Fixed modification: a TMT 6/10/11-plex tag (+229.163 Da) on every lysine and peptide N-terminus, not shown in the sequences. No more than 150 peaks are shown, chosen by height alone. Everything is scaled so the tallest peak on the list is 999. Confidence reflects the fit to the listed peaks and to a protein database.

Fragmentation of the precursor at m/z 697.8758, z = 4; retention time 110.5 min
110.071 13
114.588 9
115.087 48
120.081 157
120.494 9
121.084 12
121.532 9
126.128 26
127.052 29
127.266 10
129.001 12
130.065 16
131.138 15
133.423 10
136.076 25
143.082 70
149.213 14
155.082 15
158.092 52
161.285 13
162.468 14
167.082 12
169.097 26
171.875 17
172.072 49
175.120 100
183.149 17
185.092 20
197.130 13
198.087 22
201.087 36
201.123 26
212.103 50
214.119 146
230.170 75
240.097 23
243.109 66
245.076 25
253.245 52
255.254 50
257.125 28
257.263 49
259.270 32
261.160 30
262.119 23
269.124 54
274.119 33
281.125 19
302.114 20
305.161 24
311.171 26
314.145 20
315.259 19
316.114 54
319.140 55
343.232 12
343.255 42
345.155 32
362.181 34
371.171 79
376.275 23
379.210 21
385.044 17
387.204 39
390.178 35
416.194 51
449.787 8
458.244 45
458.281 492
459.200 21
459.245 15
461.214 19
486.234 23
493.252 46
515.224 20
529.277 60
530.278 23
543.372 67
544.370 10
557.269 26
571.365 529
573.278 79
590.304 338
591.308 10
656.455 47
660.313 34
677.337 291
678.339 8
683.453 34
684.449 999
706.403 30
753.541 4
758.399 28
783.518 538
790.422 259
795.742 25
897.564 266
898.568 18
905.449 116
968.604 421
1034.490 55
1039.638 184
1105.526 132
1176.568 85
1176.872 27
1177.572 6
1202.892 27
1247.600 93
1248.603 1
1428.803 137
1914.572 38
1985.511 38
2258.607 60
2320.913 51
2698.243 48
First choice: IDILVNAAAGNFLAAAEDLSPNGFR [99%]
PTMs: only the fixed ones | Monoisotopic mass: 2787.4758 Da | Precursor error: -0.6 ppm | Bonds covered: 20 of 24 | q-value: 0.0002 | Protein match: 2,4-dienoyl-CoA reductase [(3E)-enoyl-CoA-producing] (KIW84_044281, A0A9D5AV80) | Neutral mass: 2787.474 Da | Residues whose order the peaks leave open: A9-F12, G23-F24
Peak annotations: 115.087 [int. AA-28]; 120.081 [imm(F)]; 121.084 [imm(F) M+1]; 126.128 [reporter ion]; 131.138 [reporter ion]; 143.082 [int. AA]; 158.092 [y1-17]; 167.082 [int. SP-18]; 172.072 [int. GN]; 175.120 [y1]; 185.092 [int. SP]; 201.087 [int. AE]; 201.123 [int. LS]; 212.103 [int. PN]; 214.119 [int. VN]; 230.170 [tag ion]; 243.109 [int. AGN]; 245.076 [int. ED]; 257.125 [int. NAA]; 261.160 [int. FL]; 262.119 [int. NF]; 269.124 [int. PNG]; 305.161 [y2-17]; 314.145 [int. AAGN]; 315.259 [a1]; 316.114 [int. AED]; 319.140 [int. GNF]; 343.255 [b1]; 362.181 [y3-17]; 379.210 [y3]; 387.204 [y7-17^2+]; 390.178 [int. AGNF]; 416.194 [int. PNGF]; 458.281 [b2]; 493.252 [y4]; 543.372 [a3]; 544.370 [a3 M+1]; 571.365 [b3]; 573.278 [y5-17]; 590.304 [y5]; 591.308 [y5 M+1]; 656.455 [a4]; 660.313 [y6-17]; 677.337 [y6]; 678.339 [y6 M+1]; 684.449 [b4]; 783.518 [b5]; 790.422 [y7]; 897.564 [b6]; 898.568 [b6 M+1]; 905.449 [y8]; 968.604 [b7]; 1034.490 [y9]; 1039.638 [b8]; 1105.526 [y10]; 1176.568 [y11]; 1177.572 [y11 M+1]; 1247.600 [y12]; 1248.603 [y12 M+1]; 1428.803 [b12]

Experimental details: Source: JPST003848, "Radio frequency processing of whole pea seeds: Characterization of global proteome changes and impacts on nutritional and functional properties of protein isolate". The sample was taken from Lathyrus oleraceus subsp. oleraceus. Experimental condition: material: seed protein isolate. Digest: trypsin. The instrument was Q Exactive.